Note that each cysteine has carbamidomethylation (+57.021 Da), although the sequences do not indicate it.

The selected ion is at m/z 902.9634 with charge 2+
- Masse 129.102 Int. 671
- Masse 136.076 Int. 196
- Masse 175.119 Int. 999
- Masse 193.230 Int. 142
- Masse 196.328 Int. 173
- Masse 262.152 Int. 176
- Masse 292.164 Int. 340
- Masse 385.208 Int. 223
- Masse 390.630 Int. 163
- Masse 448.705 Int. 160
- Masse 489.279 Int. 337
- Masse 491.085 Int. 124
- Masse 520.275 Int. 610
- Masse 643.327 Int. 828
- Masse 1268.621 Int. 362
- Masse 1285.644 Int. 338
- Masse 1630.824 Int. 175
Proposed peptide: YKLDPSTPREENISR
Confidence in the match: strong
Competing matches: none close
Monoisotopic mass: 1803.9115 Da | Mass error: +0.4 ppm | Bond coverage: 5 of 14 | Neutral mass: 1803.912 Da
Assignments: 136.076 is imm Y; 175.119 is y1; 262.152 is y2; 292.164 is b2; 489.279 is y4; 520.275 is b4; 643.327 is y11^2+; 1268.621 is y11-NH3; 1285.644 is y11; 1630.824 is b14

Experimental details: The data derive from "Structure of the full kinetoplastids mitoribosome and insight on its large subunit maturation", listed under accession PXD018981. Species listed for the study: Leishmania tarentolae and Trypanosoma cruzi cruzi. Proteins were cut into peptides with trypsin. The fragmentation method was HCD, and the measurements were made on Q Exactive.